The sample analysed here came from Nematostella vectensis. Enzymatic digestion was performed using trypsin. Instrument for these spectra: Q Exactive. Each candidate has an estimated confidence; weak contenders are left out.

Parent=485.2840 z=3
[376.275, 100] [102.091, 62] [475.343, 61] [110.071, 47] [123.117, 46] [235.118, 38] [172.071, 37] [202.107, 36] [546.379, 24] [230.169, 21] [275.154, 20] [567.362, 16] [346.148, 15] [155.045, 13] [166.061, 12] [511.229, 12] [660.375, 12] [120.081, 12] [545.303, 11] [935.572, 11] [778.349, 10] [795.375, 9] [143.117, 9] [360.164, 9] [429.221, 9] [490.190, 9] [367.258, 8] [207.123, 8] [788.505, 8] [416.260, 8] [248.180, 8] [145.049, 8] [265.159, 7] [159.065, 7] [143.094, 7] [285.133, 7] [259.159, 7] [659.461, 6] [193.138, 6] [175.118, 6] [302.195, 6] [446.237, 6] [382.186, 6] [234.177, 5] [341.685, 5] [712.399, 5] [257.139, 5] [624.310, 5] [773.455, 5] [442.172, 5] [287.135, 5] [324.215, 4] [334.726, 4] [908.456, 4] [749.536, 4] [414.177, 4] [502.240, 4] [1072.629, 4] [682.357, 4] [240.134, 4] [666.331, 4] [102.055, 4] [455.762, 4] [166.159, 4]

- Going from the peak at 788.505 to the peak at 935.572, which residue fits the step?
  Difference 147.067, in line with phenylalanine (F) (residue mass 147.068).

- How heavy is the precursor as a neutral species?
  1452.830 Da, from (m/z − 1.00728) × 3.

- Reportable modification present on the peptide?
  Yes, list a TMT 6/10/11-plex tag on K11.

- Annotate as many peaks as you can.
  - y1, 376.275
- y2, 475.343
- imm. H, 110.071
- internal-PH, 235.118
- b2, 172.071
- y3, 546.379
- tag ion, 230.169
- b2-NH3, 155.045
- internal-PHFE, 511.229
- imm. F, 120.081
- y6, 935.572
- b7-NH3, 778.349
- b7, 795.375
- internal-PH-CO, 207.123
- y5, 788.505
- internal-HF, 285.133
- y4, 659.461
- internal-PHF, 382.186
- internal-HF-CO, 257.139
- internal-PHFEL, 624.310
- b8, 908.456
- internal-HFE, 414.177
- b5-NH3, 502.240
- y7, 1072.629
- b6, 666.331
- imm. E, 102.055

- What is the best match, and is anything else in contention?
  GNLPHFELAVK[TMT6plex], confident